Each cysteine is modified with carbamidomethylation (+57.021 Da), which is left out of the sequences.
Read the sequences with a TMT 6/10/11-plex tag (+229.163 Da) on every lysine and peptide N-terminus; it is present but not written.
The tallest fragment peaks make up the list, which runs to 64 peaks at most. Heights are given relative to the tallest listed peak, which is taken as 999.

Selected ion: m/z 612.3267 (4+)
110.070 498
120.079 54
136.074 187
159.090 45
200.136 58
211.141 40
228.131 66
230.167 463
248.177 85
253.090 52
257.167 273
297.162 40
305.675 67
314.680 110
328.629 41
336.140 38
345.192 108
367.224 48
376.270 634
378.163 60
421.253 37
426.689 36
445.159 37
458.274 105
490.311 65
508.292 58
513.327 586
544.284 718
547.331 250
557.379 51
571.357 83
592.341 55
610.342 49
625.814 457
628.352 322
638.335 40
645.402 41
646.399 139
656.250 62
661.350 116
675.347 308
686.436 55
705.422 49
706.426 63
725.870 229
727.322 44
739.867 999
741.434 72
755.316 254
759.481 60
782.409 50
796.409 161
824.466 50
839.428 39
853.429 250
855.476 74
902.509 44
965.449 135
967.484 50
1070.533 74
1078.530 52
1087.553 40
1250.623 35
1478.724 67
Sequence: DLINRMDYVEINIDHK
Reliability: 99%
Modified residues: only the fixed ones | Theoretical neutral mass: 2445.3092 Da | Matched intensity: 75% | Bond coverage: 13 of 15 | Source protein: Vigilin (Hdlbp, Q8VDJ3) | Location: 430-445 | Taxon: Mus musculus | Neutral mass: 2445.278 Da
Identified fragments: 739.867 = b10²⁺, 544.284 = b7²⁺, 376.270 = y1, 513.327 = y2, 110.070 = imm(H), 230.167 = intact tag, 625.814 = b8²⁺, 628.352 = y3, 675.347 = b9²⁺, 257.167 = y2²⁺, 853.429 = b12²⁺, 136.074 = imm(Y), 796.409 = b11²⁺, 314.680 = y3²⁺, 345.192 = b1, 458.274 = b2, 571.357 = b3, 855.476 = y5, 1070.533 = b7-NH3, 741.434 = y4, 1478.724 = b10, 305.675 = y3-H2O²⁺, 228.131 = internal-IN, 378.163 = internal-DYV, 200.136 = internal-IN-CO, 253.090 = internal-DH, 967.484 = b14²⁺, 824.466 = b5-NH3, 610.342 = y3-H2O, 1087.553 = b7, 421.253 = b5²⁺, 1250.623 = b8

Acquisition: Species: Mus musculus. Experimental condition: run type: fraction series; material: striatum; mixed conditions: vehicle + L-dopa and sitagliptin + L-dopa; fraction: fraction 01. The sample was digested using trypsin. MS/MS on Orbitrap Exploris 240, fragmentation by HCD.